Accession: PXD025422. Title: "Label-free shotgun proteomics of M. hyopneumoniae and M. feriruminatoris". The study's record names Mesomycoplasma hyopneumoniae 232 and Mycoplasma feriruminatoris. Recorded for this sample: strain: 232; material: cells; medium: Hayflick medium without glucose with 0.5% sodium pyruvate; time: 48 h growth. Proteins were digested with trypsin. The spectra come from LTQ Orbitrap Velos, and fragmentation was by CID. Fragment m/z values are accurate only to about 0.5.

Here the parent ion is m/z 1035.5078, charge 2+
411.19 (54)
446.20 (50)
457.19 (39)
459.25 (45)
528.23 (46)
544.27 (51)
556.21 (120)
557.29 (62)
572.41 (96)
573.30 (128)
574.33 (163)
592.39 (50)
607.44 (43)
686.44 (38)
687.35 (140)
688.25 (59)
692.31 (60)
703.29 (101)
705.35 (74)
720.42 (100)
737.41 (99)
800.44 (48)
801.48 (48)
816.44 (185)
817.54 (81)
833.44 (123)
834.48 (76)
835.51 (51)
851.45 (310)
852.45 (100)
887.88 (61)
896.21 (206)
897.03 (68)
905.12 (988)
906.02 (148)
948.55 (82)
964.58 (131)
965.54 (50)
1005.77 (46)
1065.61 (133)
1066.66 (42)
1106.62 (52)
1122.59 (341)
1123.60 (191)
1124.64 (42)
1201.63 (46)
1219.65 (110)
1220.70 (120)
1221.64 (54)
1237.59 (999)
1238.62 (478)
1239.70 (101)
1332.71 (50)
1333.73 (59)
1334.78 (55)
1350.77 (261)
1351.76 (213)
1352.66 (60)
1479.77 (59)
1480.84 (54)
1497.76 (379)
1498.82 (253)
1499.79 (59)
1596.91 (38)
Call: FNPDVFLDGTINYQNQGK, 0.90
Modifications: none
Chemical formula: C93H136N24O30
Share of listed intensity explained: 78%
Protein: Protein p102 (P102, Q601M0)
Protein's organism: Mesomycoplasma hyopneumoniae
Measured neutral mass: 2069.001 Da
Peaks accounted for:
| m/z | ion |
|---|---|
| 1237.59 | y11 |
| 905.12 | y16^2 |
| 1238.62 | y11 iso1 |
| 1497.76 | y13 |
| 1122.59 | y10 |
| 851.45 | y7 |
| 1350.77 | y12 |
| 1498.82 | y13 iso1 |
| 1351.76 | y12 iso1 |
| 896.21 | y16-H2O^2 |
| 1123.60 | y10 iso1 |
| 816.44 | b7-NH3 |
| 574.33 | y5 |
| 1065.61 | y9 |
| 964.58 | y8 |
| 573.30 | b5 |
| 833.44 | b7 |
| 556.21 | b5-NH3 |
| 1219.65 | b11 |
| 703.29 | b6-NH3 |
| 852.45 | y7 iso1 |
| 720.42 | b6 |
| 737.41 | y6 |
| 948.55 | b8 |
| 817.54 | b7-NH3 iso1 |
| 692.31 | a6 |
| 1333.73 | b12 |
| 1334.78 | b12 iso1 |
| 1106.62 | b10 |
| 965.54 | y8 iso1 |
| 1332.71 | y12-H2O |
| 1201.63 | b11-H2O |
| 1066.66 | y9 iso1 |
| 457.19 | b4-NH3 |
| 1596.91 | y14 |